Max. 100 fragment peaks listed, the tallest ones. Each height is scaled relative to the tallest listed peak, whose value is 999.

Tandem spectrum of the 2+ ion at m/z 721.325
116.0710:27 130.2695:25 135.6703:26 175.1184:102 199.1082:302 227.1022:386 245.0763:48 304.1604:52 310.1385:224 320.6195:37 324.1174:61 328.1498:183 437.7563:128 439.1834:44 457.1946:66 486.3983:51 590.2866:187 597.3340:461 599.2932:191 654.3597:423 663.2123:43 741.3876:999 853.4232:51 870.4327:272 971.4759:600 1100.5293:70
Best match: EDPETESGPPVER
Confidence in the match: 0.99
Chemical formula: C59H92N16O26 | Backbone bonds with an ion: 9 of 12 | Organism: Homo sapiens | Residues whose order the peaks leave open: E1-D2, P9-V11
Matched peaks: 175.12 [y1]; 304.16 [y2]; 597.33 [y5]; 654.36 [y6]; 741.39 [y7]; 870.43 [y8]; 971.48 [y9]; 1100.53 [y10]; 599.29 [y11²⁺]; 245.08 [b2]; 590.29 [y11-H2O²⁺]; 324.12 [b3-H2O]; 199.11 [internal-PE-CO]; 227.10 [internal-PE]; 310.14 [internal-PET-H2O]; 328.15 [internal-PET]; 457.19 [internal-PETE]

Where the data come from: The specimen is from Homo sapiens. Precursor fragmentation: HCD.